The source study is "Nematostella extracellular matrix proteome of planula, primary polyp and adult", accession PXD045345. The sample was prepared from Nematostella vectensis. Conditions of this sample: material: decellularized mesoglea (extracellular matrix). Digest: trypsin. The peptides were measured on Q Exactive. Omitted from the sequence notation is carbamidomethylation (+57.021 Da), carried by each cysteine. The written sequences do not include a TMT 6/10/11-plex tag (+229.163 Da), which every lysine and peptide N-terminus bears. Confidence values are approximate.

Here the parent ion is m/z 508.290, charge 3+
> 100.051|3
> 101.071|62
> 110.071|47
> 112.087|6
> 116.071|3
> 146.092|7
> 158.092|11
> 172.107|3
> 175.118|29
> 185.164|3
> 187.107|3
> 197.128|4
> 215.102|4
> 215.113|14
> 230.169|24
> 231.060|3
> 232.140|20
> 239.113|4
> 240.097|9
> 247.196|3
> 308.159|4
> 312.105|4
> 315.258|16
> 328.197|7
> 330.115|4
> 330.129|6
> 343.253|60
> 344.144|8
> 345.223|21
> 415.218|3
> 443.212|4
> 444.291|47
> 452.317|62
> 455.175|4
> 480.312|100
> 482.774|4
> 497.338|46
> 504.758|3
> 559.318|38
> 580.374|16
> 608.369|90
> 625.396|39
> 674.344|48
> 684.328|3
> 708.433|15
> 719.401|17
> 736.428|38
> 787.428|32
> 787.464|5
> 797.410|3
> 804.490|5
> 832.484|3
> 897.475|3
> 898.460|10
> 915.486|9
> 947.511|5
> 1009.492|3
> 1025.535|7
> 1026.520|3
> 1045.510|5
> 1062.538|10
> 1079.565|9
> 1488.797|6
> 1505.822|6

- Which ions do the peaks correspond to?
  175.118 y1, 232.140 y2, 345.223 y3, 444.291 y4, 559.318 y5, 674.344 y6, 787.428 y7, 915.486 y8, 343.253 b1, 480.312 b2, 608.369 b3, 736.428 b4, 482.774 b6²⁺, 1079.565 b7, 158.092 y1-NH3, 215.113 y2-NH3, 328.197 y3-NH3, 897.475 y8-H2O, 898.460 y8-NH3, 1025.535 y9-H2O, 1026.520 y9-NH3, 719.401 b4-NH3, 832.484 b5-NH3, 947.511 b6-NH3, 1062.538 b7-NH3, 315.258 a1, 452.317 a2, 580.374 a3, 708.433 a4, 187.107 internal DV-CO, 215.102 internal DV, 231.060 internal DD, 330.129 internal DDV, 344.144 internal LDD, 443.212 internal LDDV, 101.071 imm. Q, 110.071 imm. H, 112.087 imm. R-NH3, 230.169 whole tag

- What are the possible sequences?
  * LHQQLDDVIGR	secure

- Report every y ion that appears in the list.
  y1, y2, y3, y4, y5, y6, y7 and y8.